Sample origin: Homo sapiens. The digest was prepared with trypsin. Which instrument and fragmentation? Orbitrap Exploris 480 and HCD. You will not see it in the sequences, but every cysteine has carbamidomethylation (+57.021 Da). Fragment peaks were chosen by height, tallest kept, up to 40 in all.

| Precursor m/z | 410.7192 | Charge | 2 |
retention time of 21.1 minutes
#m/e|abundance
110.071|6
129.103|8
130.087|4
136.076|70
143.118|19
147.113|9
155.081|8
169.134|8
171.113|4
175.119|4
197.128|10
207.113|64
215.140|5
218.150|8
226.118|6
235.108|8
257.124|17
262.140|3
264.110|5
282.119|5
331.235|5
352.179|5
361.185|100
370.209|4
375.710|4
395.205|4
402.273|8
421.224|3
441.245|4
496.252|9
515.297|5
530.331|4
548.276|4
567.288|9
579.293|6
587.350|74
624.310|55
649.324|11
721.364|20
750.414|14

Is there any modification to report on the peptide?
Modifications to report: none.

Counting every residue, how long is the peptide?
A total of 8 residues.

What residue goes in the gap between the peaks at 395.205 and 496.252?
The residue matching the gap of 101.047 is threonine (T), residue mass 101.048.

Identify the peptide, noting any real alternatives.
{"VPGATGYR": "99%"}

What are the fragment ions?
y_1 175.119
y_3 395.205
y_4 496.252
y_5 567.288
y_6 624.310
y_7 721.364
y_7(2+) 361.185
b_2 197.128
y_7-H2O(2+) 352.179
a_2 169.134
int. PG 155.081
int. PGA 226.118
immonium Y 136.076
Likely interfering peptide: AYGQALAK [z=2] - y_1 147.113, y_2 218.150, b_2 235.108, y_3 331.235, y_4 402.273, y_5 530.331, y_6 587.350, y_7 750.414